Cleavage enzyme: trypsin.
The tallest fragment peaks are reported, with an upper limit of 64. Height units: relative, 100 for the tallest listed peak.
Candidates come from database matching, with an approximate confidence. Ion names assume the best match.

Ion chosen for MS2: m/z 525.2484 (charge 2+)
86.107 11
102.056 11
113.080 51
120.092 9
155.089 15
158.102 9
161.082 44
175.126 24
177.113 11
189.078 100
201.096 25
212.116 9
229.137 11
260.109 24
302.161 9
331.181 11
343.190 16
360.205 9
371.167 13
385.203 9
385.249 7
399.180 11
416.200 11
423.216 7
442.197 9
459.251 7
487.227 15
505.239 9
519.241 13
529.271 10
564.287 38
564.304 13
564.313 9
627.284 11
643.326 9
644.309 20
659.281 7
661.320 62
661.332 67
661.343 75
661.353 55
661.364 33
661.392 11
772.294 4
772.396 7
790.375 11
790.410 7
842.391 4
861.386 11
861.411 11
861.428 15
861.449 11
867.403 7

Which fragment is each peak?
661.343 y6, 564.287 y5, 260.109 b3, 644.309 y6-NH3, 861.428 y8, 790.375 y7, 102.056 Imm-E, 360.205 y3

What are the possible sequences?
GMAEPGFNAR 99%

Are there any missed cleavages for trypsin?
No missed sites.

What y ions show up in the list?
y3, y5, y6, y7 and y8.

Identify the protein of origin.
TonB-dependent receptor (BB432_06695, A0AAX0RK13, Helicobacter pylori), residues 799 to 808 (other genes whose proteins hold it: 34).